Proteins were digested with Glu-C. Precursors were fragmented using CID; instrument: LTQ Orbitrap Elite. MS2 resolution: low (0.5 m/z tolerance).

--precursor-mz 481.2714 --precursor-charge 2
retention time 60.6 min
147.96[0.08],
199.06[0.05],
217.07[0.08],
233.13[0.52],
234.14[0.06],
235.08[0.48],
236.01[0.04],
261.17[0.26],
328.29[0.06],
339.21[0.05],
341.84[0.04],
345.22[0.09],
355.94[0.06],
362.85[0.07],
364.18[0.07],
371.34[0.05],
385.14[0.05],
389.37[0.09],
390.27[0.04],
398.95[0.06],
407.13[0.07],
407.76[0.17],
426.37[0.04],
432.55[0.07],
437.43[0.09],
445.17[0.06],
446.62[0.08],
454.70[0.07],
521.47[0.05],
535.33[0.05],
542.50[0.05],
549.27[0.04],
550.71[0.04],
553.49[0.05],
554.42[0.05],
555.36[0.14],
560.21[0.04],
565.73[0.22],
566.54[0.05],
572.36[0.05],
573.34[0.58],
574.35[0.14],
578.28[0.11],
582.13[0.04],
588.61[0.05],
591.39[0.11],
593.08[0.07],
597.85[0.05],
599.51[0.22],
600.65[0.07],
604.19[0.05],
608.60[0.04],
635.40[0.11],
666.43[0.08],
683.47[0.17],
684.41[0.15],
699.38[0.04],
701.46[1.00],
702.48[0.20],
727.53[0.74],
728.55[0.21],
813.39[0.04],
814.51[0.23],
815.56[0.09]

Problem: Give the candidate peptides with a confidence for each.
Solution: {"FLKPIQSE": "near certain"}

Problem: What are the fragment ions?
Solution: y1 147.96 | y2-18 217.07 | a2 233.13 | y2 235.08 | b2 261.17 | y3-18 345.22 | b3-18 371.34 | b3 389.37 | y7^2 or b7^2 407.76 | y5-18 555.36 | y5 573.34 | y5 M+1 574.35 | b5 599.51 | b5 M+1 600.65 | y6-18 683.47 | y6 701.46 | y6 M+1 702.48 | b6 727.53 | b6 M+1 728.55 | y7 or b7 814.51

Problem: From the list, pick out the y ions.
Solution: y1, y2, y5 and y6.